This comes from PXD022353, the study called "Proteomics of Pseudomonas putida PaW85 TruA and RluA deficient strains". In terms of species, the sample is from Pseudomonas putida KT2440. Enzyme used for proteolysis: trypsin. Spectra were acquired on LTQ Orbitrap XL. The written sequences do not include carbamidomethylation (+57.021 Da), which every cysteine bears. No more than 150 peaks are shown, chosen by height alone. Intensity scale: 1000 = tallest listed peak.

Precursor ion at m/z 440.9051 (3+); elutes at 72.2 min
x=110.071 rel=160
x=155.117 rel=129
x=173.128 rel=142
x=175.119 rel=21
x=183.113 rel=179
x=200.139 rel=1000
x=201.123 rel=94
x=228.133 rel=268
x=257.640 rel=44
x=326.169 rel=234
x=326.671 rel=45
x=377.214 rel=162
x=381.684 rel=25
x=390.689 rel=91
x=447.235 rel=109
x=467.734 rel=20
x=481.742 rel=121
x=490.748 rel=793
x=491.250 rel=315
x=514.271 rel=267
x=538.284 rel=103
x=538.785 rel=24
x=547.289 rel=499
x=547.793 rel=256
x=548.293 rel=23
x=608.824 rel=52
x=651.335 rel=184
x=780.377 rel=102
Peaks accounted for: 175.119 -> y1 +R | 377.214 -> y3 +TT | 514.271 -> y4 +H | 257.640 -> y4(2+) | 651.335 -> y5 +H | 326.169 -> y5(2+) | 780.377 -> y6 +E | 390.689 -> y6(2+) | 447.235 -> y7(2+) +L | 490.748 -> y8(2+) +S | 547.289 -> y9(2+) +L | 228.133 -> b2 +NL | 381.684 -> y6-H2O(2+) | 481.742 -> y8-H2O(2+) | 538.284 -> y9-H2O(2+) | 200.139 -> a2 | 173.128 -> int(LS-CO) | 183.113 -> int(LS-H2O) | 201.123 -> int(LS) | 110.071 -> H immonium | 326.671 -> y5(2+) M+1 | 491.250 -> y8(2+) M+1 | 538.785 -> y9-H2O(2+) M+1 | 547.793 -> y9(2+) M+1 | 548.293 -> y9(2+) M+2
Sequences that fit:
  NLLSLEHHTTR 99%
Chemical formula: C56H93N19O18
Monoisotopic mass: 1319.6946 Da
Error: -0.9 ppm
Matched intensity: 96%
Bond coverage: 8 of 10
Protein match: Ornithine carbamoyltransferase, catabolic (arcB, Q88P53)
Protein positions: 9-19
Organism: Pseudomonas putida
Precursor neutral mass: 1319.693 Da